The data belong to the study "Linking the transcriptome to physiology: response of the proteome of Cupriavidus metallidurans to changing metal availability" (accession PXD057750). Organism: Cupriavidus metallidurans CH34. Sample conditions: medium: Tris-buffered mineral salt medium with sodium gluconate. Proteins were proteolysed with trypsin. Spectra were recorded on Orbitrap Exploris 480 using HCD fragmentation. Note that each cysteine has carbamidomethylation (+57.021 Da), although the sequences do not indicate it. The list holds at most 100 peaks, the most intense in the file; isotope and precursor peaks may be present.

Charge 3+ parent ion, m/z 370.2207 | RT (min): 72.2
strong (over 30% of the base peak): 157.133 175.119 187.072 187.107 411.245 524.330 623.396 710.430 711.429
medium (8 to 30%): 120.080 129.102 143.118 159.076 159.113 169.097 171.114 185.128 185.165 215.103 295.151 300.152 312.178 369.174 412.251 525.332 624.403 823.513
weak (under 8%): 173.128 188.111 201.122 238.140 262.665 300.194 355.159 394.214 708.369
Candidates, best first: {"VDALSVIVHR": "99%"}
Modified residues: none | Elemental formula: C49H85N15O14 | Theoretical neutral mass: 1107.6400 Da | Error: +0.2 ppm | Bonds covered: 8 of 9 | Protein match: Elongation factor 4 (lepA, Q1LKM8) | Protein positions: 492-501 | Protein's organism: Cupriavidus metallidurans | Precursor neutral mass: 1107.640 Da | Order not shown by the fragments: V1-D2
What each peak is:
175.119,y1
312.178,y2
411.245,y3
524.330,y4
262.665,y4 2+
623.396,y5
710.430,y6
823.513,y7
215.103,b2
295.151,y2-NH3
187.107,a2
157.133,internal AL-CO
159.076,internal DA-CO
173.128,internal LS-CO
185.128,internal AL
187.072,internal DA
201.122,internal LS
300.152,internal DAL
188.111,a2 isotope
412.251,y3 isotope
525.332,y4 isotope
624.403,y5 isotope
711.429,y6 isotope